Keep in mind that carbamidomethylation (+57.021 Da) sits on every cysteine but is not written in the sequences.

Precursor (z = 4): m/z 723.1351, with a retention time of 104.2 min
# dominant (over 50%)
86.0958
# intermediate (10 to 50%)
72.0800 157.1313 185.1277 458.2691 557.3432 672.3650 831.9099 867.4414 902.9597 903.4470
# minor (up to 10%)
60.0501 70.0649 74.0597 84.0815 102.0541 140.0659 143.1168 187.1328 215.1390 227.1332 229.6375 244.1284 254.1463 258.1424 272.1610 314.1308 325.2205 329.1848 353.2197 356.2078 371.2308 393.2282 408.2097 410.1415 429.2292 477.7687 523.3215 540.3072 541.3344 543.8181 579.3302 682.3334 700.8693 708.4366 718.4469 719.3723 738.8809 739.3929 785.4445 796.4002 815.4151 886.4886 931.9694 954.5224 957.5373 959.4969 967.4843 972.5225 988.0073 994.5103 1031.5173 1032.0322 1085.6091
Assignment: LASVGITSVSGLAAADPSEIAATIDVPVSR with a sodium ion in place of a proton (+21.982 Da) (unlocalised)
Match confidence: strong, 90%
Not ruled out: none
Source protein: Poly(3-hydroxyalkanoate) polymerase subunit PhaC (phaC, I3R9Z4)
Protein positions: 450-479
Matched peaks: imm(P) = 70.0649, imm(V) = 72.0800, imm(T) = 74.0597, imm(L/I) = 86.0958, a2 = 157.1313, b2 = 185.1277, internal-IT = 215.1390, y4²⁺ = 229.6375, internal-SVG = 244.1284, b3-H2O = 254.1463, internal-ASV = 258.1424, b3 = 272.1610, b4-H2O = 353.2197, b4 = 371.2308, y7²⁺ = 393.2282, y4 = 458.2691, b6-H2O = 523.3215, y5-NH3 = 540.3072, b6 = 541.3344, y5 = 557.3432, y6 = 672.3650, y14²⁺ = 738.8809, y7 = 785.4445, y15²⁺ = 796.4002, y16²⁺ = 831.9099, y17²⁺ = 867.4414, y8 = 886.4886, y18²⁺ = 902.9597, b11-H2O = 954.5224, y9 = 957.5373, y19²⁺ = 959.4969, b11 = 972.5225, y20²⁺ = 988.0073, y21²⁺ = 1031.5173, b12 = 1085.6091

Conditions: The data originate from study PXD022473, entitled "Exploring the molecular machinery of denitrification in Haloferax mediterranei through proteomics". Organism(s): Haloferax mediterranei ATCC 33500. The sample: strain: R-4 (ATCC 33500); material: membrane fraction (detergent micelles); genotype: wild type; treatment: anaerobic with 50 mM nitrate (denitrifying); time: 6 days anaerobic incubation; medium: 20% salt water with 0.5% yeast extract; extract: Triton X-100 solubilised membrane proteins; method: reversed-phase peptide LC, positive ESI QTOF, Auto MS/MS. Digested with trypsin. How were the ions fragmented? By CID.